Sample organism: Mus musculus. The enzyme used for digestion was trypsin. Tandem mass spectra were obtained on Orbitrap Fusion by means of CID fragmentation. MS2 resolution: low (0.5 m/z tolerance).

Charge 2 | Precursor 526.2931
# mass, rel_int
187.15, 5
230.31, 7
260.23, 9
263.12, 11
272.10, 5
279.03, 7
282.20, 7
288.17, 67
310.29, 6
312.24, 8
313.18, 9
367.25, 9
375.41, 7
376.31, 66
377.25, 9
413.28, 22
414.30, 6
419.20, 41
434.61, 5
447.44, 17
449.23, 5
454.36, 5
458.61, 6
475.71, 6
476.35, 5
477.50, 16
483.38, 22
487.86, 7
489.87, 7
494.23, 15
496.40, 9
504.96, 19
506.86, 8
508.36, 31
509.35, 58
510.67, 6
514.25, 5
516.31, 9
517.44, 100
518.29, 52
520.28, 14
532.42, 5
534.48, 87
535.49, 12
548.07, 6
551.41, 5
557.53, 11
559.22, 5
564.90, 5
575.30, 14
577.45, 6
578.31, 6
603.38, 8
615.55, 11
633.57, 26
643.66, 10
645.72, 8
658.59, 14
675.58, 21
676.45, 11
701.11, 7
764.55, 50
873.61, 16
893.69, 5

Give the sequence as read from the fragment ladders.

The precursor at m/z 526.2931, charge 2+, has a neutral mass of 1050.572 Da.

y-ion series, C-terminus onward, starting at 19.018 (water plus a proton):
y1 376.31: +357.29 = K(+229.16)
y2 477.50: +101.19 = T
y3 534.48: +56.98 = G
y4 633.57: +99.09 = V
y5 764.55: +130.98 = M
Final y -> MH+: 287.03 = possibly M + R, or T + W (order not shown)

b ions in order from the N-terminus, measured from a proton (1.007):
b2 288.17: +287.16 = possibly M + R, or T + W (order not shown)
b3 419.20: +131.03 = M
b ion 575.30: +156.10 = possibly R, or G + V (order not shown)
Last b ion to whole peptide (MH+, less water): 458.27 = possibly K(+229.16) + T (order not shown)

From these steps alone: [287.16 Da]MVGTK[TMT6plex].

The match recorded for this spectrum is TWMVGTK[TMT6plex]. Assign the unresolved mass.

287.16 = TW (calculated 287.127)
Total: 1050.573 Da calculated, 1050.572 Da from the precursor.

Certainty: very high, 99%
Peak identities:
precursor-18^2: 517.44
y3: 534.48
b2: 288.17
y1: 376.31
y5: 764.55
b3: 419.20
y4: 633.57
y2: 477.50
b5: 575.30
y3+i: 535.49
a2: 260.23
y3-18: 516.31
y1+i: 377.25